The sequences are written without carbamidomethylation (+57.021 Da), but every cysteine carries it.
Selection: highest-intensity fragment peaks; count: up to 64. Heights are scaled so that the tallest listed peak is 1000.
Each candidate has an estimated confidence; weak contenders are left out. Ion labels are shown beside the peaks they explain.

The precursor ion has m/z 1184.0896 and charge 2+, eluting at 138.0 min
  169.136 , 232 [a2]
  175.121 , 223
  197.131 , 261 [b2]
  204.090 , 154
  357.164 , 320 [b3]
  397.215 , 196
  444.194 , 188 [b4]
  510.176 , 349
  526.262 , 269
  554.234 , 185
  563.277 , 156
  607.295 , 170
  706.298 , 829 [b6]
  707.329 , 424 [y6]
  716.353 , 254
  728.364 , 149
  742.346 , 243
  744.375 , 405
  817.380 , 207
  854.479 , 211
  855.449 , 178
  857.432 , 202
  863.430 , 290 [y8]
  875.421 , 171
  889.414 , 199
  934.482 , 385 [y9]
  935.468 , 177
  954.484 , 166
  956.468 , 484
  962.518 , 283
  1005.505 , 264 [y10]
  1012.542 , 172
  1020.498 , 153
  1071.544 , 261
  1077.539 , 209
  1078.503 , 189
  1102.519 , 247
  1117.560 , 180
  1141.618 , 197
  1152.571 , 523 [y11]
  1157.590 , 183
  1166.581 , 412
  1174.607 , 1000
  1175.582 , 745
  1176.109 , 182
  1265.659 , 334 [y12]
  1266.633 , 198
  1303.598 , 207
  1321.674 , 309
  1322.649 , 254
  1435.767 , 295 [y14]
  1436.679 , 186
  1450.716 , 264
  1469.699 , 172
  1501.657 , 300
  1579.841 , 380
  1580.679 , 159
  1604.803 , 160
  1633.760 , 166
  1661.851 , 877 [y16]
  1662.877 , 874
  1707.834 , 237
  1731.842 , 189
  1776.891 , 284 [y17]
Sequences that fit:
1) PVCSFDPEGLIFAAGVNSEMVK	very high, 99%
Modifications: only the fixed ones | Elemental formula: C105H163N25O33S2 | Bonds covered: 12 of 21 | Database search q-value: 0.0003 | Protein match: WD repeat-containing protein 82 (WDR82, Q6UXN9) | Order not shown by the fragments: P1-V2, P7-E8, G9-L10, G15-V16, N17-K22

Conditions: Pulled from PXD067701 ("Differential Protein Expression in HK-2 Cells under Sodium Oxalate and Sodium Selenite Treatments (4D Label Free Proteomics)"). This one is from Homo sapiens. The peptides result from digestion with trypsin. MS/MS on Q Exactive, fragmentation by HCD.